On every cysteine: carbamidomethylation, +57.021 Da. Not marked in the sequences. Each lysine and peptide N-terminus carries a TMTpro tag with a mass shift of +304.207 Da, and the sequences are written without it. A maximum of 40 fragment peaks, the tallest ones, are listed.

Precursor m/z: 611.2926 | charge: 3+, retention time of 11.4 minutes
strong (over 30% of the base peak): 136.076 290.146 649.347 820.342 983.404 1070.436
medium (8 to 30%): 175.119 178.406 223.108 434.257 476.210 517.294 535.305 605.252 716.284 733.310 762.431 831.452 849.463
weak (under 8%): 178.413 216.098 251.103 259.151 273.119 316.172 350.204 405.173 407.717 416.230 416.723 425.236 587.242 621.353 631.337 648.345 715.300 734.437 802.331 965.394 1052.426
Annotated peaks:
175.119 y1 +R
290.146 y2 +D
405.173 y3 +D
476.210 y4 +A
605.252 y5 +E
733.310 y6 +Q
820.342 y7 +S
983.404 y8 +Y
1070.436 y9 +S
434.257 b1 +E
535.305 b2 +T
649.347 b3 +N
762.431 b4 +I
849.463 b5 +S
273.119 y2-NH3
587.242 y5-H2O
715.300 y6-H2O
716.284 y6-NH3
802.331 y7-H2O
965.394 y8-H2O
1052.426 y9-H2O
517.294 b2-H2O
631.337 b3-H2O
831.452 b5-H2O
621.353 a3
734.437 a4
216.098 int(TN)
223.108 int(SY-CO)
251.103 int(SY)
136.076 imm. Y
Call: ETNISYSQEADDR, 99%
Precursor error: +0.2 ppm
Share of listed intensity explained: 91%
Bonds covered: 12 of 12
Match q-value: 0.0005
From protein: Alkyldihydroxyacetonephosphate synthase, peroxisomal (AGPS, O00116)
Position in protein: 170-182
Observed mass: 1830.856 Da

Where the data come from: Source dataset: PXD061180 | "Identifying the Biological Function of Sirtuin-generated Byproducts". The sample was taken from Homo sapiens. Experimental condition: strain: HCT116; material: cell lysate; extract: soluble fraction after 48-58 °C heat gradient; multiplexed treatments: water control, O-acetyl-ADP-ribose, ADP-ribose, nicotinamide, NAD, AMP (1 mM each). Protein cleavage by trypsin. Fragment spectra were generated by HCD and measured on Orbitrap Fusion Lumos.